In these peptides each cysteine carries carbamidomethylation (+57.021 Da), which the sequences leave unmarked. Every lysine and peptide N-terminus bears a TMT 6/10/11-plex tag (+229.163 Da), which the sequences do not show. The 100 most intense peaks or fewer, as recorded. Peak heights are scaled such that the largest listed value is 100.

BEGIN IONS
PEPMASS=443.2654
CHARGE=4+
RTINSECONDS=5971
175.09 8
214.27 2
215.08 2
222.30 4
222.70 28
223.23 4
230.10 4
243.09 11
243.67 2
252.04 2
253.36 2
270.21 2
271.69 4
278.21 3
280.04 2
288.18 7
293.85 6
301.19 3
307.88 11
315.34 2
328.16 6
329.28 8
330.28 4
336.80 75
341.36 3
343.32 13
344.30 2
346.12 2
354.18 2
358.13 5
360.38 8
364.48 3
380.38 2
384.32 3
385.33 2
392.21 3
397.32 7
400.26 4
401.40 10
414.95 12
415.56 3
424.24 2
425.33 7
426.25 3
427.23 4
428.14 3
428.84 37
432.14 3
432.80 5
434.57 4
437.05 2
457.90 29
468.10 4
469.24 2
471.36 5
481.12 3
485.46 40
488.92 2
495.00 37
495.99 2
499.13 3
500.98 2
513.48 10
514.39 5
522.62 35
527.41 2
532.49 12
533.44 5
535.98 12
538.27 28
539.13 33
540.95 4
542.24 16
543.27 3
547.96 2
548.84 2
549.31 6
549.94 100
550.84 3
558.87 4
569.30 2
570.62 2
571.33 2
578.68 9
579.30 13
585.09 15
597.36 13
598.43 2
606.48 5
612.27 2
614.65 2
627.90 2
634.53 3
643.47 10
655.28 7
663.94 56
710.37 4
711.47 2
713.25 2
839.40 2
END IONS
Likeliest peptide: VRELELELDRLR, probability 99%
Calculated mass: 1769.0362 Da; Error: -2.1 ppm; Share of listed intensity explained: 61%; Bond coverage: 10 of 11; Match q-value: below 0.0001; Protein: Protein HEXIM1 (Hexim1, Q8R409); Location: 319-330; Protein's organism: Mus musculus; Observed mass: 1769.032 Da; Order not shown by the fragments: L8-D9
Ion assignments:
* 175.09 = y(1)
* 222.70 = y(3)^2
* 243.09 = b(2)^2
* 288.18 = y(2)
* 307.88 = b(3)^2
* 329.28 = b(1)
* 336.80 = y(5)^2
* 401.40 = y(6)^2
* 428.84 = b(5)^2
* 457.90 = y(7)^2
* 485.46 = b(6)^2 or b(2)
* 495.00 = b(10)^3
* 513.48 = y(8)-H2O^2
* 522.62 = y(8)^2
* 542.24 = y(4)-NH3
* 543.27 = y(4)-NH3 isotope
* 549.94 = b(7)^2
* 579.30 = y(9)^2
* 597.36 = b(3)-NH3 or b(8)-H2O^2
* 643.47 = y(10)^2
* 663.94 = b(9)^2

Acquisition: Origin (species): Mus musculus. Conditions of this sample: strain: C57BL/6J background; material: hippocampus; time: postnatal day 20; extract: total proteome (phospho-enrichment flow-through), high-pH reversed-phase fraction; tmt mix: 5 control and 5 Ndr1/2 double knockout hippocampi; fraction: high-pH fraction 4. Proteins were proteolysed with trypsin. Fragment spectra were generated by CID and measured on Orbitrap Eclipse. The fragment scans are low resolution (about ±0.5 m/z).